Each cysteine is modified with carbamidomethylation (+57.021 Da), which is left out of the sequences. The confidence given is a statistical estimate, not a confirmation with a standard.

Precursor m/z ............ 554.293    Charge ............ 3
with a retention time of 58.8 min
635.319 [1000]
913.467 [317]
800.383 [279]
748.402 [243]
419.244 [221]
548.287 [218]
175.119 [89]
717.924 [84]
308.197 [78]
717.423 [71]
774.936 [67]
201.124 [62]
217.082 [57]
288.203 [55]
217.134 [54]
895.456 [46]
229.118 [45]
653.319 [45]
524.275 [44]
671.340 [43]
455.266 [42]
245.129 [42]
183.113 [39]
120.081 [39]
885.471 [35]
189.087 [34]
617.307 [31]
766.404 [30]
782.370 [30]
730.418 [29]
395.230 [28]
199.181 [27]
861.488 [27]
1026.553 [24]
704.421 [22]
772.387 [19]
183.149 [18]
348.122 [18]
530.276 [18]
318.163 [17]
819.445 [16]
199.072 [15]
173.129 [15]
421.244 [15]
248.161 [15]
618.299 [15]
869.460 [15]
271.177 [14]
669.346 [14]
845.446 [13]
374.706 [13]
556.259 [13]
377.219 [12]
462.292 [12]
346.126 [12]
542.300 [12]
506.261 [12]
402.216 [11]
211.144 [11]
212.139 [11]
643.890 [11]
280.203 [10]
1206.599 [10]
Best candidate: FPPLSEELISEMIR
Reliability: high
Share of listed intensity explained: 87% | Cleavages seen: 11 of 13 | Protein: Protein unc-119 homolog A (UNC119, Q13432) | Protein positions: 196-209 | Organism: Homo sapiens | Observed mass: 1659.857 Da | Stretches of unproven order: F1-P2, P3-L4
Annotated peaks: 635.319 (y5), 913.467 (b8), 800.383 (b7), 748.402 (y6), 419.244 (y3), 548.287 (y4), 175.119 (y1), 308.197 (internal PPL), 201.124 (internal LS), 217.082 (internal SE), 288.203 (y2), 217.134 (a2), 895.456 (b8-H2O), 653.319 (internal PPLSEE), 524.275 (internal PPLSE), 671.340 (b6), 455.266 (b4), 245.129 (b2), 183.113 (internal LS-H2O), 120.081 (F immonium), 885.471 (a8), 189.087 (internal SE-CO), 617.307 (y5-H2O), 782.370 (b7-H2O), 395.230 (internal PPLS), 861.488 (y7), 1026.553 (b9), 772.387 (a7), 183.149 (internal PL-CO), 348.122 (internal SEM), 530.276 (y4-H2O), 318.163 (y5++), 199.072 (internal SE-H2O), 173.129 (internal LS-CO), 271.177 (y2-NH3), 669.346 (internal PLSEEL), 374.706 (y6++), 556.259 (internal PLSEE), 346.126 (internal SEE), 542.300 (b5), 402.216 (y3-NH3), 211.144 (internal PL), 1206.599 (y10)

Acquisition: The sample material stems from Homo sapiens. Fragmentation by HCD.